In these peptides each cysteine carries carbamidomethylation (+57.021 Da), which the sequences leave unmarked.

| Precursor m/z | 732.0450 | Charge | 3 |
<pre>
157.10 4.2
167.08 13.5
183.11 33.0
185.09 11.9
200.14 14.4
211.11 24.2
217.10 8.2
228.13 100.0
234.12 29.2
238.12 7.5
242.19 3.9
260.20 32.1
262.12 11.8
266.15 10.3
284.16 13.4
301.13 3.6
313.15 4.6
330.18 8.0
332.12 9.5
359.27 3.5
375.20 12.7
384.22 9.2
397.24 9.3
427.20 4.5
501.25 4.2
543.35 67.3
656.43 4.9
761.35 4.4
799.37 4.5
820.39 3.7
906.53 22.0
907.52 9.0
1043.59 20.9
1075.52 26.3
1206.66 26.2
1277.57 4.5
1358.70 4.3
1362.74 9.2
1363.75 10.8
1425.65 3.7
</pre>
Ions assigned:
  157.10 int GV
  167.08 int PS-H2O
  185.09 int PS
  200.14 a2
  211.11 b2-NH3
  228.13 b2
  234.12 int NF-CO
  242.19 y2-H2O
  260.20 y2
  262.12 int NF
  266.15 int PSV-H2O
  284.16 int PSV
  301.13 int YH
  313.15 int PSAG
  359.27 y3
  375.20 b3
  397.24 int IPSV
  501.25 int HSYI
  543.35 y5
  656.43 y6
  761.35 b7
  906.53 y8
  1043.59 y9
  1206.66 y10
  1362.74 y12
  1363.75 y12 M+1
Suggested sequence: INFSDPSAGVYHSYIPSVLK [confident]
Mods: none; Mass error: +1.2 ppm; Share of listed intensity explained: 78%; Measured neutral mass: 2193.113 Da; Residues whose order the peaks leave open: I1-N2, S4-S7, G9-V10, S13-Y14, P16-S17, L19-K20

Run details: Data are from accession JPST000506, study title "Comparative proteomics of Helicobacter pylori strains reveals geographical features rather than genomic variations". Recorded for this sample: organism: Helicobacter pylori. The peptides result from digestion with trypsin.